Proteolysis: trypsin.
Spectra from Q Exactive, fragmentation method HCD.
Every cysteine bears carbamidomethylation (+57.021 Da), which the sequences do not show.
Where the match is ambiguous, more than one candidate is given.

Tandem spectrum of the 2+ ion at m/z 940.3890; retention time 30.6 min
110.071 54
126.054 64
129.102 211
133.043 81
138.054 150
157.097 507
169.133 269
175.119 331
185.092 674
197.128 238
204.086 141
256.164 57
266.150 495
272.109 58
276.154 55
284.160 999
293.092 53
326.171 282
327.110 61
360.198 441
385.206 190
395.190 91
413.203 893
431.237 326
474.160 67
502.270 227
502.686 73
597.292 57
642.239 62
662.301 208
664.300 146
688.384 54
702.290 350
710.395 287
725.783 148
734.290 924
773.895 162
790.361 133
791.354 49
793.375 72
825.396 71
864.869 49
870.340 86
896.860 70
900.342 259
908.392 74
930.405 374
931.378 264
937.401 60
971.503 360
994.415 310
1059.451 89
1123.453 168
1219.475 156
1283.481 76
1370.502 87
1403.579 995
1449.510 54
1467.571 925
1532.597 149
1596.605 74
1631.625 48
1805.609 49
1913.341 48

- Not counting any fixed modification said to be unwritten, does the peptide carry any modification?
  Yes, it carries oxidation on M10.

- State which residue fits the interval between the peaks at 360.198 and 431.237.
  The gap is 71.039, which matches alanine (A), residue mass 71.037.

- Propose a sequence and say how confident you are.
  SPVEPSCEGM(ox)QCAAGQR [0.99]

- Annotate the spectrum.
  imm. C(cam) 133.043 | a2 157.097 | PV-CO internal 169.133 | y1 175.119 | b2 185.092 | PV internal 197.128 | a3 256.164 | b3-H2O 266.150 | b3 284.160 | PVE internal 326.171 | y3 360.198 | a4 385.206 | b4-H2O 395.190 | b4 413.203 | y4 431.237 | EPSC internal 474.160 | y5 502.270 | b6 597.292 | y11^2 642.239 | y6 662.301 | y13-CH4SO^2 702.290 | y13-NH3^2 725.783 | y13^2 734.290 | y7 790.361 | y16-CH4SO^2 864.869 | y16^2 896.860 | p-CH4SO^2 908.392 | p-H2O^2 931.378 | y8 937.401 | y9 994.415 | y10 1123.453 | y11 1283.481 | y12 1370.502 | y13-CH4SO 1403.579 | y13 1467.571 | y14 1596.605